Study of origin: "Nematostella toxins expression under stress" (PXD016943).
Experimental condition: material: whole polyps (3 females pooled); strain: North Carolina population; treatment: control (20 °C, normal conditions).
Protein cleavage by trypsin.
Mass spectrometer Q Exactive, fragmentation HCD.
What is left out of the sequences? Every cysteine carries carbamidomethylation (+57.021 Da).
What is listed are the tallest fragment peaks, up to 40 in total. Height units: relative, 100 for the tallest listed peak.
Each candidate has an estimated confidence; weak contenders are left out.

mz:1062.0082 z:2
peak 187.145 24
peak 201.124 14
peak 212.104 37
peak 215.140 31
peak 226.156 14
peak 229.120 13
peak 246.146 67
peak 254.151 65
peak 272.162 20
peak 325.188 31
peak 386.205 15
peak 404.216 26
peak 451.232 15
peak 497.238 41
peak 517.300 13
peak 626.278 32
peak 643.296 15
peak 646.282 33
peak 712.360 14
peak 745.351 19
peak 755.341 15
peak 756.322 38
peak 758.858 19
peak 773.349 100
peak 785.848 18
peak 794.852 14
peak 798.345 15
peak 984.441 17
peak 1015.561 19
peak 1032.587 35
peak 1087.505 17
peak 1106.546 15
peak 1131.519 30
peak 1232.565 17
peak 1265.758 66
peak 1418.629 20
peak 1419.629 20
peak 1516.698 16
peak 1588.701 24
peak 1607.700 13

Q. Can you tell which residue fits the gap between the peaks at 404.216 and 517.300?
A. The gap equals 113.084 and corresponds to leucine or isoleucine (L/I), which has a residue mass of 113.084.

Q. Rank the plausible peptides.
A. PNLGDEFPNFTADSTIGTIN, 0.99

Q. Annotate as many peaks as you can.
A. 246.15 = y2 +IN, 404.22 = y4 +GT, 517.30 = y5 +I, 212.10 = b2 +PN, 325.19 = b3 +L, 497.24 = b5 +GD, 626.28 = b6 +E, 773.35 = b7 +F, 984.44 = b9 +PN, 1131.52 = b10 +F, 1232.57 = b11 +T, 1418.63 = b13 +AD, 229.12 = y2-NH3, 386.21 = y4-H2O, 755.34 = b7-H2O, 756.32 = b7-NH3, 1588.70 = b15-H2O, 745.35 = a7, 187.15 = internal TI-CO, 215.14 = internal TI, 254.15 = internal TIG-H2O, 272.16 = internal TIG, 646.28 = internal PNFTAD, 1419.63 = b13 13C

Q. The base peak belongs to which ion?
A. The signal at m/z 773.349 corresponds to b7, namely the first 7 residues (PNLGDEF), charge 1+.

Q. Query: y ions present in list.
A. y2, y4 and y5.

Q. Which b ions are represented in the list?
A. b2, b3, b5, b6, b7, b9, b10, b11 and b13.